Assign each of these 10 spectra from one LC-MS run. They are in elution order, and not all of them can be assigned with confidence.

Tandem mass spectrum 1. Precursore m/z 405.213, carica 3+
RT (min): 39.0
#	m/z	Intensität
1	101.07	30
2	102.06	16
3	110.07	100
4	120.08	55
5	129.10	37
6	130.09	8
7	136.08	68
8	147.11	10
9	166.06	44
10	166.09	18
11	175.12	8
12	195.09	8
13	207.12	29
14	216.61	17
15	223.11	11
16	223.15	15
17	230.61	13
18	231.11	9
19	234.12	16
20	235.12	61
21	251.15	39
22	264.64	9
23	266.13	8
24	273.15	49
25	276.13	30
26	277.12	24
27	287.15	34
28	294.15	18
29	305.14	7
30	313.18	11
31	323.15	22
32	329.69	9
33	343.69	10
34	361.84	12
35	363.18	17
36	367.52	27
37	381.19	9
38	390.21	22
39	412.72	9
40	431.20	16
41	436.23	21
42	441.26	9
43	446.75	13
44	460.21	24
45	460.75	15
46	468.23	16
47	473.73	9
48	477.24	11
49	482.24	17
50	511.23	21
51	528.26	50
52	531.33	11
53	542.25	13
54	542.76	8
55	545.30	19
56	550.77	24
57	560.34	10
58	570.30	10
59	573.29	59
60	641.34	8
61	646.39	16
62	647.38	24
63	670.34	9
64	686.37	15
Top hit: IHGQHLPHQF
Reliability: 0.99
Explained peaks: [(101.07, "imm Q"), (110.07, "imm H"), (120.08, "imm F"), (166.09, "y1"), (195.09, "HG internal"), (207.12, "PH-CO internal"), (223.15, "a2"), (235.12, "PH internal"), (251.15, "b2"), (266.13, "QH internal"), (276.13, "y2-H2O"), (277.12, "y2-NH3"), (287.15, "b5²⁺"), (294.15, "y2"), (323.15, "HGQ internal"), (343.69, "b6²⁺"), (363.18, "PHQ internal"), (367.52, "y9³⁺"), (381.19, "y6-NH3²⁺"), (431.20, "y3"), (436.23, "b4"), (460.21, "HGQH internal"), (460.75, "b8²⁺"), (473.73, "y8-NH3²⁺"), (482.24, "y8²⁺"), (511.23, "y4-NH3"), (528.26, "y4"), (545.30, "a5"), (550.77, "y9²⁺"), (573.29, "b5"), (641.34, "y5"), (686.37, "b6")]

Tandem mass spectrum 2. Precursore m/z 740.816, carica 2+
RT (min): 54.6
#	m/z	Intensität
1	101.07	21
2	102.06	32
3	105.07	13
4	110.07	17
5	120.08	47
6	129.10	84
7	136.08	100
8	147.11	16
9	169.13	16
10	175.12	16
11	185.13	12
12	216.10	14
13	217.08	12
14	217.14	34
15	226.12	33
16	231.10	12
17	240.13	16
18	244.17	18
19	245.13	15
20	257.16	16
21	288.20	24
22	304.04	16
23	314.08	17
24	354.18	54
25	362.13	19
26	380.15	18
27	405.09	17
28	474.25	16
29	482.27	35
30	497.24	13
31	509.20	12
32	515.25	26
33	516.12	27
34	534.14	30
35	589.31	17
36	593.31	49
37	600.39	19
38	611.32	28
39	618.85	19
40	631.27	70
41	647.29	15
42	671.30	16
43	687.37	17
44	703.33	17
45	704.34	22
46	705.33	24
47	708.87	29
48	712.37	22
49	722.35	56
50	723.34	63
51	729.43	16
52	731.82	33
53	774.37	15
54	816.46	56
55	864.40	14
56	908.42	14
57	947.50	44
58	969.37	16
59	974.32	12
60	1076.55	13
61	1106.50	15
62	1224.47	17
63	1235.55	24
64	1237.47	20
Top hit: C(pyrocam)C(cam)TEMSELRSPK
Reliability: 0.90
Explained peaks: [(102.06, "imm E"), (129.10, "y1-H2O"), (147.11, "y1"), (244.17, "y2"), (304.04, "b2"), (405.09, "b3"), (474.25, "y8²⁺"), (516.12, "b4-H2O"), (534.14, "b4"), (589.31, "y10²⁺"), (600.39, "y5"), (729.43, "y6"), (731.82, "p-H2O²⁺"), (816.46, "y7"), (947.50, "y8"), (1076.55, "y9"), (1237.47, "b10")]

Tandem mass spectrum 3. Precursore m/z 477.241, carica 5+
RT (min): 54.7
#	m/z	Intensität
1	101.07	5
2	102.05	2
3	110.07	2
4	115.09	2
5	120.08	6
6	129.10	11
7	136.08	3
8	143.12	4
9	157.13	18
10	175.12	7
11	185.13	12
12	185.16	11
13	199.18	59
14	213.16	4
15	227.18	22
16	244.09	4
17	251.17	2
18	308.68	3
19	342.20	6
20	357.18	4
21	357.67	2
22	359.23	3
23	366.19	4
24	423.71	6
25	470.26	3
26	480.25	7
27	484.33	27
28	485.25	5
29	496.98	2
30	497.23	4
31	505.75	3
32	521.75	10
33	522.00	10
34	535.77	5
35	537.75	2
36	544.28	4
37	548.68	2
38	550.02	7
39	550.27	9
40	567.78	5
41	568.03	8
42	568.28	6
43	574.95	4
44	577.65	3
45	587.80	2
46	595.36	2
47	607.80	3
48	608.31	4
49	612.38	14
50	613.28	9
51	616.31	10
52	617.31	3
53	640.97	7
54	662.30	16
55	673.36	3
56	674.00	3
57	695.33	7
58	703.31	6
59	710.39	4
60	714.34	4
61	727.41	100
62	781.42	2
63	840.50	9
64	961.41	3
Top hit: IALVM(ox)DGRGHLQISC(cam)PHMSSR selected as M+1
Reliability: 0.70
Explained peaks: [(101.07, "imm Q"), (110.07, "imm H"), (157.13, "a2"), (175.12, "y1"), (185.13, "b2"), (357.67, "y6²⁺"), (537.75, "y9²⁺"), (574.95, "y15³⁺"), (662.30, "y17³⁺"), (695.33, "y18³⁺"), (714.34, "y6"), (961.41, "y8")]

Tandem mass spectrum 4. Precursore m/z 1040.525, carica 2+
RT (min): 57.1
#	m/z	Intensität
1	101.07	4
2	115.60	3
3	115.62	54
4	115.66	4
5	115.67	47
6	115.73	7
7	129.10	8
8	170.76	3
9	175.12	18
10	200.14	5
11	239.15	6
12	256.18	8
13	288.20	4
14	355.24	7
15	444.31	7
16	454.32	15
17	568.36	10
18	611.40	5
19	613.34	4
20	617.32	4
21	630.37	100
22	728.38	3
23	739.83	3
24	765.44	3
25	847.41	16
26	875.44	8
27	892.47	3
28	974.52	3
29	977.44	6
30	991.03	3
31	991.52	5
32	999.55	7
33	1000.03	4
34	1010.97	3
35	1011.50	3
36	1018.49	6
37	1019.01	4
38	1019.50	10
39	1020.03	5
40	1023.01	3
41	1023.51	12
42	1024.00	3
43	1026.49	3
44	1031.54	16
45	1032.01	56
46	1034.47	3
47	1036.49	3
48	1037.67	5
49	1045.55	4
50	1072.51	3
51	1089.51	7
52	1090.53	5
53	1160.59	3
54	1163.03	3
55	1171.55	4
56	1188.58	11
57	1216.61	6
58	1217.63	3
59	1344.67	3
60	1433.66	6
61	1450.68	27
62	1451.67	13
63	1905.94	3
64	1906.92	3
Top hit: VRVVNC(triox)QGNAVFDGELRR
Reliability: 0.90
Explained peaks: [(101.07, "imm Q"), (175.12, "y1"), (239.15, "b2-NH3"), (256.18, "b2"), (355.24, "b3"), (444.31, "y3"), (454.32, "b4"), (568.36, "b5"), (613.34, "y5-NH3"), (617.32, "y11²⁺"), (630.37, "y5"), (728.38, "y6-NH3"), (847.41, "b7"), (875.44, "y7-NH3"), (892.47, "y7"), (974.52, "y8-NH3"), (1018.49, "b9"), (1032.01, "p-NH3²⁺"), (1045.55, "y9-NH3"), (1089.51, "b10"), (1160.59, "a11"), (1171.55, "b11-NH3"), (1188.58, "b11"), (1216.61, "y11-NH3"), (1344.67, "y12-NH3"), (1433.66, "b13-NH3"), (1450.68, "b13"), (1905.94, "b17")]

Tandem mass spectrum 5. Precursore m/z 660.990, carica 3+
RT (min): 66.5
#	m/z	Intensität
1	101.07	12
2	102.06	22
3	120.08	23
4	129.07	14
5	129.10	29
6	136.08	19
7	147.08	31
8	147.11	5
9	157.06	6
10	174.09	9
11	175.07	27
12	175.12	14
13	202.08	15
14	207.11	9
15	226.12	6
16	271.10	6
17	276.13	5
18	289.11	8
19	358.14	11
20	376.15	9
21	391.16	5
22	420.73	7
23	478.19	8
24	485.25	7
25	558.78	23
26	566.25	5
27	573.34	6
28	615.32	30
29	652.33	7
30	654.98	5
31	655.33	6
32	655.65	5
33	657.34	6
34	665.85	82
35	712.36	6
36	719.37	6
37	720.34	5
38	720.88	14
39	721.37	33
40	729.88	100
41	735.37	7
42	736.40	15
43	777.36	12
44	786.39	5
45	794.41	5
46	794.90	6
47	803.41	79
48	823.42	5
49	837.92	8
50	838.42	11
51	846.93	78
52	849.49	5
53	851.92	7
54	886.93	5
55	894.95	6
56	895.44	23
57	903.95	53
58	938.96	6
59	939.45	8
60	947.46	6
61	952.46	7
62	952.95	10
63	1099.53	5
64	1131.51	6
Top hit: SSNSFQTLFEN(-nh3)QNGRIR
Reliability: 0.30
Not ruled out: SSNSFQTLFENQN(-nh3)GRIR (prob. 0.30); SSNSFQTLFENQ(-nh3)NGRIR (prob. 0.10)
These differ only in where the modification sits.
Explained peaks under the best match: [(101.07, "imm Q"), (102.06, "imm E"), (120.08, "imm F"), (147.08, "a2"), (157.06, "b2-H2O"), (174.09, "SN-CO internal"), (175.07, "b2"), (175.12, "y1"), (202.08, "SN internal"), (271.10, "b3-H2O"), (276.13, "FQ internal"), (289.11, "b3"), (358.14, "b4-H2O"), (376.15, "b4"), (420.73, "y7²⁺"), (485.25, "y8²⁺"), (558.78, "y9²⁺"), (615.32, "y10²⁺"), (657.34, "y11-NH3²⁺"), (665.85, "y11²⁺"), (720.88, "y12-H2O²⁺"), (721.37, "y12-NH3²⁺"), (729.88, "y12²⁺"), (794.41, "y13-H2O²⁺"), (794.90, "y13-NH3²⁺"), (803.41, "y13²⁺"), (823.42, "y7-NH3"), (837.92, "y14-H2O²⁺"), (838.42, "y14-NH3²⁺"), (846.93, "y14²⁺"), (895.44, "y15-NH3²⁺"), (903.95, "y15²⁺"), (947.46, "y16²⁺"), (952.46, "y8-NH3"), (1099.53, "y9-NH3")]

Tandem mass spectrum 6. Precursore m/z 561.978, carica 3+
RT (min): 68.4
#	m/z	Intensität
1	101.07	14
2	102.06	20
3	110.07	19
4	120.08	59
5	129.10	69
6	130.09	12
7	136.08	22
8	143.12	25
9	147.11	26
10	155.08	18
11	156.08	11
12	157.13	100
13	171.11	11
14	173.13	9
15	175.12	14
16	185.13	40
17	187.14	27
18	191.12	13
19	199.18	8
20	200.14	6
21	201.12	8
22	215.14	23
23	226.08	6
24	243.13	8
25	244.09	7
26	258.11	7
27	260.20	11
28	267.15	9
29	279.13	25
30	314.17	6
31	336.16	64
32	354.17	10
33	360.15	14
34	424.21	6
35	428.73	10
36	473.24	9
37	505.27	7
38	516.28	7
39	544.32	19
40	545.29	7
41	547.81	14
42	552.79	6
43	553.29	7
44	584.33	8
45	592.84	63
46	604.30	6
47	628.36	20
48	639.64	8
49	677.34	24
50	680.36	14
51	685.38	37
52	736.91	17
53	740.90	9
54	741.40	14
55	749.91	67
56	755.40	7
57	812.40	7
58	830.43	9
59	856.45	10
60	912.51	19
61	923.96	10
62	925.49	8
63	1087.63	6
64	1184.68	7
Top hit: ALENAPPARDFIGALK selected as M+1
Reliability: 0.90
Explained peaks: [(102.06, "imm E"), (120.08, "imm F"), (129.10, "y1-H2O"), (130.09, "y1-NH3"), (143.12, "IG-CO internal"), (147.11, "y1"), (157.13, "a2"), (171.11, "IG internal"), (185.13, "b2"), (215.14, "LE-CO internal"), (226.08, "EN-H2O internal"), (243.13, "LE internal"), (244.09, "EN internal"), (260.20, "y2"), (314.17, "b3"), (544.32, "y10²⁺"), (584.33, "y11-NH3²⁺"), (592.84, "y11²⁺"), (628.36, "y12²⁺"), (685.38, "y13²⁺"), (740.90, "y14-H2O²⁺"), (741.40, "y14-NH3²⁺"), (749.91, "y14²⁺"), (1087.63, "y10"), (1184.68, "y11")]

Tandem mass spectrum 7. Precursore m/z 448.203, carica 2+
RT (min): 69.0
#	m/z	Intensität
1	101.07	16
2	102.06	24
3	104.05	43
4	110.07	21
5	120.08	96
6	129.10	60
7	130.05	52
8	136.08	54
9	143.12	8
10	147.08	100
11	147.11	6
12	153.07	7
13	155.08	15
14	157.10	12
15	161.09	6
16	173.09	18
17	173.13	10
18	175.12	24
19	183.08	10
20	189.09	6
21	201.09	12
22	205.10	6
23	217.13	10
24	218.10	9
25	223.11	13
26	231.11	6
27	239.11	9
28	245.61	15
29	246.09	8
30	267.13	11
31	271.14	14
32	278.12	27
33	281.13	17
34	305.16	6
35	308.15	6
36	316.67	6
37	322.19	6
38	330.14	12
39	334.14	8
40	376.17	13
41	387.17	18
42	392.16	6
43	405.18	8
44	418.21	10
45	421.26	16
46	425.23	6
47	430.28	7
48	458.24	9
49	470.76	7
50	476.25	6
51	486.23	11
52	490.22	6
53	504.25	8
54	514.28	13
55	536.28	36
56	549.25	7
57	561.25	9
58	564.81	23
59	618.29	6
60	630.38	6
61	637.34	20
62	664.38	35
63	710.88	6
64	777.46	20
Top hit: EAFGVNMQ
Reliability: 0.95
Explained peaks: [(101.07, "imm Q"), (102.06, "a1"), (104.05, "imm M"), (120.08, "imm F"), (129.10, "GV-CO internal"), (130.05, "y1-NH3"), (147.08, "y1"), (157.10, "GV internal"), (173.09, "a2"), (183.08, "b2-H2O"), (201.09, "b2"), (205.10, "FG internal"), (218.10, "NM-CO internal"), (246.09, "NM internal"), (271.14, "GVN internal"), (278.12, "y2"), (330.14, "b3-H2O"), (387.17, "b4-H2O"), (392.16, "y3"), (405.18, "b4"), (418.21, "FGVN internal"), (476.25, "a5"), (486.23, "b5-H2O"), (504.25, "b5"), (618.29, "b6")]

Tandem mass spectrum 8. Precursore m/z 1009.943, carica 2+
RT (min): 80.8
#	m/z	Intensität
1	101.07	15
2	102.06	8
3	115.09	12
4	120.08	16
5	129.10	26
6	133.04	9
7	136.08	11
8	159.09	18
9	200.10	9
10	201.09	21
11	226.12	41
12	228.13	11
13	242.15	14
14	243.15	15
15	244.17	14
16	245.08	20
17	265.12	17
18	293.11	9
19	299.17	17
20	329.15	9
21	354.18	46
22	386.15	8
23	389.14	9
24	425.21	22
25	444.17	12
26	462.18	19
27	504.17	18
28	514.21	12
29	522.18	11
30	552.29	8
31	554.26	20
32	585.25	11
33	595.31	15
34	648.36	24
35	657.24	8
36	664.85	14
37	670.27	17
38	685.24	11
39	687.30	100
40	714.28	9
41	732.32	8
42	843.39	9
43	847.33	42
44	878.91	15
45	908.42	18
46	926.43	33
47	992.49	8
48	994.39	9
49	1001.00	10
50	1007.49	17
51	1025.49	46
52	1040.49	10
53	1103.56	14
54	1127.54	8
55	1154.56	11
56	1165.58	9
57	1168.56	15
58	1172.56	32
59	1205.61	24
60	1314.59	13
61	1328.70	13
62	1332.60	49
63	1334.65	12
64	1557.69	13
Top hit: EYNDYKLVFC(cam)PQQAED
Reliability: 0.99
Explained peaks: [(101.07, "imm Q"), (102.06, "a1"), (120.08, "imm F"), (133.04, "imm C(cam)"), (136.08, "imm Y"), (200.10, "QA internal"), (201.09, "AE internal"), (226.12, "PQ internal"), (245.08, "y2-H2O"), (265.12, "a2"), (293.11, "b2"), (329.15, "QAE internal"), (354.18, "PQQ internal"), (386.15, "C(cam)PQ internal"), (389.14, "b3-H2O"), (425.21, "PQQA internal"), (444.17, "y4-H2O"), (462.18, "y4"), (504.17, "b4-H2O"), (514.21, "C(cam)PQQ internal"), (522.18, "b4"), (554.26, "PQQAE internal"), (670.27, "y6-NH3"), (685.24, "b5"), (687.30, "y6"), (843.39, "b13²⁺"), (847.33, "y7"), (878.91, "b14²⁺"), (908.42, "b7-H2O"), (926.43, "b7"), (994.39, "y8"), (1007.49, "b8-H2O"), (1025.49, "b8"), (1154.56, "b9-H2O"), (1172.56, "b9"), (1314.59, "b10-H2O"), (1332.60, "b10"), (1334.65, "y11"), (1557.69, "b12")]

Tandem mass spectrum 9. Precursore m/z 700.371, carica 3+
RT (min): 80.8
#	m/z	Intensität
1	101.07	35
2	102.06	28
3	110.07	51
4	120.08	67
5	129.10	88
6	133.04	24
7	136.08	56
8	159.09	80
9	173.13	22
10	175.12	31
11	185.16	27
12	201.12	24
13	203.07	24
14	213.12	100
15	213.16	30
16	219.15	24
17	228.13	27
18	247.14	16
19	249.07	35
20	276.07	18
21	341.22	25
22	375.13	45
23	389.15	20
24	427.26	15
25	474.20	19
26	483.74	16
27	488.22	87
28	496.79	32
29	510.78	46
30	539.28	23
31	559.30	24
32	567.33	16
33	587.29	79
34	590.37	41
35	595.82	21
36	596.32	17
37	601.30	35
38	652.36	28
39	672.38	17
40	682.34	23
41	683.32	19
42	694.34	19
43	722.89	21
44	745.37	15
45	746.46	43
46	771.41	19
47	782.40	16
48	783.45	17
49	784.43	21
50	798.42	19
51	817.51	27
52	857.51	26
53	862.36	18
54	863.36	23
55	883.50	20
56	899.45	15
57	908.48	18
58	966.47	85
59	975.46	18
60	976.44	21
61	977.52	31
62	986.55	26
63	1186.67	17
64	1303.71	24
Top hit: RAVDAQHEAVILPSAWAAPP
Reliability: 0.55
Explained peaks: [(101.07, "imm Q"), (102.06, "imm E"), (110.07, "imm H"), (159.09, "imm W"), (213.12, "y2"), (539.28, "b10²⁺"), (595.82, "b11²⁺"), (652.36, "b12²⁺"), (771.41, "b15-NH3²⁺"), (908.48, "b17²⁺"), (1303.71, "b12")]

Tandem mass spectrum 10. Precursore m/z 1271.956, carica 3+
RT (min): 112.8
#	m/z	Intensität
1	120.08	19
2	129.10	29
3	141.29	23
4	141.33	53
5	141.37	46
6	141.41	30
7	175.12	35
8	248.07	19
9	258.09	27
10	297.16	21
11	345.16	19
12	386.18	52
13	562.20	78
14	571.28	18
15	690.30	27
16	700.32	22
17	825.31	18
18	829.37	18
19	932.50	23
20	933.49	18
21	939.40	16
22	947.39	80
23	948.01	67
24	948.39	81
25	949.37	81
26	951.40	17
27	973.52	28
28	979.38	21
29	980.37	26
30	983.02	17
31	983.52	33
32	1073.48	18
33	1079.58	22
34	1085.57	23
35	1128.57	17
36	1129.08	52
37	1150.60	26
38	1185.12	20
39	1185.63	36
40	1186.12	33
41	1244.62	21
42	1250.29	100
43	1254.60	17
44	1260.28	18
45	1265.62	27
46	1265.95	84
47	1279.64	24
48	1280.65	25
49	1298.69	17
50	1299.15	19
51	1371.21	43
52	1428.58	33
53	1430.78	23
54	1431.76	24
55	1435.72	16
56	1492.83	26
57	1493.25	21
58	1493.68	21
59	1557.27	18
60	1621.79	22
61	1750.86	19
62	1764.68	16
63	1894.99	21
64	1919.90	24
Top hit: GKQQEEEN(deam)EGSNILSGFAPEFLKEAFGVN(deam)M(ox)QIVR
Reliability: 0.35
Not ruled out: GKQQEEENEGSNILSGFAPEFLKEAFGVN(deam)M(ox)QIVR selected as M+1 (prob. 0.35); GKQQEEEN(deam)EGSNILSGFAPEFLKEAFGVNM(ox)Q(deam)IVR (prob. 0.15)
Explained peaks under the best match: [(120.08, "imm F"), (175.12, "y1"), (297.16, "b3-NH3"), (571.28, "b5"), (700.32, "b6"), (829.37, "b7"), (933.49, "y8"), (948.01, "y16²⁺"), (983.52, "y17²⁺"), (1073.48, "b20²⁺"), (1085.57, "y19²⁺"), (1129.08, "y20²⁺"), (1185.63, "y21²⁺"), (1265.95, "p-H2O³⁺"), (1280.65, "y11"), (1299.15, "y23²⁺"), (1371.21, "y25²⁺"), (1435.72, "y26²⁺"), (1493.25, "y27²⁺"), (1750.86, "y31²⁺"), (1894.99, "y16"), (1919.90, "b18")]

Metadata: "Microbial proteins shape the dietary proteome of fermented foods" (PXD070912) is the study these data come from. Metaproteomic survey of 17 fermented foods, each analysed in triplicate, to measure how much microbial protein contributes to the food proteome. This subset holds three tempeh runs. Experimental condition: material: tempeh; extract: SDS lysate, S-Trap tryptic peptides. Proteins were digested with trypsin. Spectra were acquired by HCD fragmentation; the instrument was Orbitrap Exploris 480.